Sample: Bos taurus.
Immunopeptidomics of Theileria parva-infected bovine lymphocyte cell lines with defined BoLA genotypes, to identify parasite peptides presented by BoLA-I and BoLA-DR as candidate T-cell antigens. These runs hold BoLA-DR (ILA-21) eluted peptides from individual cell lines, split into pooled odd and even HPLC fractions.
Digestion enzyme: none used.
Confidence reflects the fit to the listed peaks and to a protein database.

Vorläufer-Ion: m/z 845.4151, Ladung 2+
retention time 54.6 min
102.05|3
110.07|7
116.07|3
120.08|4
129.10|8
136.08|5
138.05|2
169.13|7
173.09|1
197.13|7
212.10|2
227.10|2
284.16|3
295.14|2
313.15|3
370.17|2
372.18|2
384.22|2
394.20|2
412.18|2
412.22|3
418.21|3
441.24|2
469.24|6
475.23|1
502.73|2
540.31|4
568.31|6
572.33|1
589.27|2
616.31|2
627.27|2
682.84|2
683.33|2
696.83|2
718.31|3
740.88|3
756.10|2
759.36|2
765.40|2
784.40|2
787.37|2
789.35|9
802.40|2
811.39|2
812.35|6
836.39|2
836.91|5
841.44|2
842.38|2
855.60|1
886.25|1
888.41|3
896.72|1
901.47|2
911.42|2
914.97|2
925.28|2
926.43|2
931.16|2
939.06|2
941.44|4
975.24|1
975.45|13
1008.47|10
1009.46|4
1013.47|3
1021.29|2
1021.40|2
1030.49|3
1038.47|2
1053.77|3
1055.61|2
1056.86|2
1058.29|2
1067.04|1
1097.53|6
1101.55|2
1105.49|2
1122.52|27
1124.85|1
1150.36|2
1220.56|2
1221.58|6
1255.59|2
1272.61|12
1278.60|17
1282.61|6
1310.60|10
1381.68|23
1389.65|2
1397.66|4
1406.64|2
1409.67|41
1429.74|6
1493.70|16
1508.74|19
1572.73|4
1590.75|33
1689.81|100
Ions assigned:
mz,ion
418.21,y(3) +HVY
475.23,y(4) +G
589.27,y(5) +N
718.31,y(6) +E
789.35,y(7) +A
888.41,y(8) +V
975.45,y(9) +S
1122.52,y(10) +F
1221.58,y(11) +V
1278.60,y(12) +G
1493.70,y(14) +SQ
1590.75,y(15) +P
197.13,b(2) +VP
284.16,b(3) +S
412.22,b(4) +Q
469.24,b(5) +G
568.31,b(6) +V
802.40,b(8) +FS
901.47,b(9) +V
1101.55,b(11) +AE
1272.61,b(13) +NG
1409.67,b(14) +H
1508.74,b(15) +V
1105.49,y(10)-NH3
1572.73,y(15)-H2O
787.37,y(15)-NH3++
394.20,b(4)-H2O
784.40,b(8)-H2O
1255.59,b(13)-NH3
696.83,b(14)-NH3++
169.13,a(2)
384.22,a(4)
441.24,a(5)
540.31,a(6)
1381.68,a(14)
1689.81,precursor
295.14,int(PSQ-H2O)
313.15,int(PSQ)
370.17,int(PSQG)
372.18,int(SQGV)
616.31,int(PSQGVF)
102.05,Imm-E
110.07,Imm-H
120.08,Imm-F
136.08,Imm-Y
Best candidate: VPSQGVFSVAENGHVY [very high, 99%]
Molecular formula: C76H112N20O24; Calculated mass: 1688.8158 Da; Mass error: -0.1 ppm; Bonds covered: 15 of 15; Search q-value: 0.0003; From protein: Transforming growth factor beta receptor type 3 (TGFBR3, A0A3Q1M0W4); Protein positions: 616-631; Observed mass: 1688.816 Da